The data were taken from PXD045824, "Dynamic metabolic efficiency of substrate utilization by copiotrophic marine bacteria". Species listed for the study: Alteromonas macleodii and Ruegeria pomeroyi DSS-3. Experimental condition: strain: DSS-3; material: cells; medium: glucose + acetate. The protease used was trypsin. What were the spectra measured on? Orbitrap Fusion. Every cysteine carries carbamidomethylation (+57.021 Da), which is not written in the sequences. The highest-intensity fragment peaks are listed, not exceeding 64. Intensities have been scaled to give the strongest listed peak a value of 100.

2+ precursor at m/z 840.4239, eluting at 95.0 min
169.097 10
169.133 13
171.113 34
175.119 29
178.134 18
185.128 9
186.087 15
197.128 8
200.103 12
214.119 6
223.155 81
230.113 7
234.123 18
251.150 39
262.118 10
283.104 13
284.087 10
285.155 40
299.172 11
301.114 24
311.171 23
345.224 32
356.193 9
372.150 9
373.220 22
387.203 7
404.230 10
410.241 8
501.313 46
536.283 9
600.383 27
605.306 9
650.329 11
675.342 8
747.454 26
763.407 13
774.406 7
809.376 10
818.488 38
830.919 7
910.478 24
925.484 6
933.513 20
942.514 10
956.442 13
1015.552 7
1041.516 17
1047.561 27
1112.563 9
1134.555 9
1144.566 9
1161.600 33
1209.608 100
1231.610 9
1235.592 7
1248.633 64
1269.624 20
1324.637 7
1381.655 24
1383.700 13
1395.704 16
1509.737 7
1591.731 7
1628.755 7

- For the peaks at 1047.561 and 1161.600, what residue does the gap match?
  Gap of 114.039 observed, consistent with residue mass 114.043 for asparagine (N).

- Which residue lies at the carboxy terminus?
  R, arginine.

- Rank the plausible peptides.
  VANFSNNDAFVGVGLR (confidence 90%)

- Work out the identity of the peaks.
  171.113 -> b2, 175.119 -> y1, 214.119 -> int(GVG), 285.155 -> b3, 301.114 -> int(NDA), 345.224 -> y3, 501.313 -> y5, 600.383 -> y6, 747.454 -> y7, 818.488 -> y8, 933.513 -> y9, 1047.561 -> y10, 1144.566 -> y11-NH3, 1161.600 -> y11, 1231.610 -> y12-NH3, 1248.633 -> y12, 1395.704 -> y13, 1509.737 -> y14
Likely co-fragmented peptide: HIPVNVTEDMIGQKFGEYSPTR/3 at m/z 840.08, with 251.150 -> b2, 373.220 -> y3, 809.376 -> y7, 956.442 -> y8, 1269.624 -> y11